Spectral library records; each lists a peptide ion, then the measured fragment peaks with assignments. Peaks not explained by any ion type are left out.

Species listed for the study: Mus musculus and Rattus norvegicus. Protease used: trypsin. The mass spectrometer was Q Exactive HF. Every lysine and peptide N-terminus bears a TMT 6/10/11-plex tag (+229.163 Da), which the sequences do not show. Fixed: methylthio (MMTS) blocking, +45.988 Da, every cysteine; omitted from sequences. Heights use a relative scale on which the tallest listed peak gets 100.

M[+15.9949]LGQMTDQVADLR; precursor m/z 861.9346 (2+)
158.0915 4 y1-NH3
175.1180 15 y1
230.1685 21 intact tag
271.1748 4 y2-NH3
288.2010 46 y2
377.2031 3 b1
426.2896 4 b2-CH4SO
483.3098 2 b3-CH4SO
611.3683 4 b4-CH4SO
675.3660 2 b4
701.3884 8 y6
742.4073 3 b5-CH4SO
816.4138 2 y7
829.9356 100 precursor-CH4SO²⁺
843.4562 2 b6-CH4SO
852.9284 2 precursor-H2O²⁺
853.4267 2 precursor-NH3²⁺
958.4800 7 b7-CH4SO
1022.4800 3 b7
1086.5358 2 b8-CH4SO
1233.5808 3 y11
1346.6686 3 y12
1371.6716 12 b11-CH4SO
1435.6653 5 b11
Reliability: firm

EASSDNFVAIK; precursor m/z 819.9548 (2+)
120.0800 8 imm(F)
230.1687 100 intact tag
331.2151 30 a1
359.2103 45 b1
376.2735 49 y1
402.2520 6 a2
430.2476 19 b2
489.3586 24 y2
517.2802 13 b3
560.3938 35 y3
659.4616 5 y4
719.3367 66 b5
810.9496 6 precursor-H2O²⁺
811.4432 28 precursor-NH3²⁺
833.3800 32 b6
920.5724 18 y6
952.4540 15 a7
980.4435 16 b7
1051.5146 6 a8
1079.5146 17 b8
1150.5507 23 b9
1263.6411 26 b10
1280.6951 7 y10
Reliability: firm